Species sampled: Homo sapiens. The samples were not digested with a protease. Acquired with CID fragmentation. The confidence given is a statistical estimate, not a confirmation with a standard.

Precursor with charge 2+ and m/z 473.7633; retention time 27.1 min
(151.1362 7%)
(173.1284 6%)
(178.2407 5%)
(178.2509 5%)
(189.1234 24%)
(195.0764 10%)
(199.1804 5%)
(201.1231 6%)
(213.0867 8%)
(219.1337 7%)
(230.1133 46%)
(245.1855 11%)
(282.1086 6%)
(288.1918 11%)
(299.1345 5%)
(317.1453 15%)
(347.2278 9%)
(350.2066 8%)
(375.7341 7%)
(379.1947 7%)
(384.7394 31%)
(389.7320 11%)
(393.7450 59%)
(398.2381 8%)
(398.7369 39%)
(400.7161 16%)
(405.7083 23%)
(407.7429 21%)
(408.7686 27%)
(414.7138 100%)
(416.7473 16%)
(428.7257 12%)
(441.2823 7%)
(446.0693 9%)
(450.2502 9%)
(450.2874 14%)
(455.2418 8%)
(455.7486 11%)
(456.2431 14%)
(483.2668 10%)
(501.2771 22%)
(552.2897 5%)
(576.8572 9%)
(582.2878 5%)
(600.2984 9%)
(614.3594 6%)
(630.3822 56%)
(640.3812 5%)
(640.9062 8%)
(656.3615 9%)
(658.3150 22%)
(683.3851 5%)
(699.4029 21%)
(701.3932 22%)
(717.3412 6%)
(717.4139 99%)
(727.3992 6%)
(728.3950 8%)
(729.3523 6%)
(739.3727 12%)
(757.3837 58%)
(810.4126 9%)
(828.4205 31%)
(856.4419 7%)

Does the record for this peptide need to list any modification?
Negative.

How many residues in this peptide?
The peptide is 9 residues long.

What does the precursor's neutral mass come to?
945.512 Da, obtained as 2 × (m/z − 1.00728).

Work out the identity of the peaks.
201.12 is y(2)-H2O; 213.09 is b(2)-NH3; 219.13 is y(2); 230.11 is b(2); 299.13 is b(3)-H2O; 317.15 is b(3); 347.23 is y(3); 350.21 is y(7)-H2O²⁺; 582.29 is b(6)-H2O; 600.30 is b(6); 630.38 is y(6); 699.40 is y(7)-H2O; 717.41 is y(7); 728.40 is b(7)

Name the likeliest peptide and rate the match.
1. TQSPSVKSL (99%)

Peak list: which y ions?
y2, y3, y6 and y7.

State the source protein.
U3 small nucleolar RNA-associated protein 14 homolog A (UTP14A, Q9BVJ6), residues 567 to 575.

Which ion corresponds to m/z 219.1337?
The peak at m/z 219.1337 belongs to y(2), i.e. the last 2 residues (SL), charge 1+.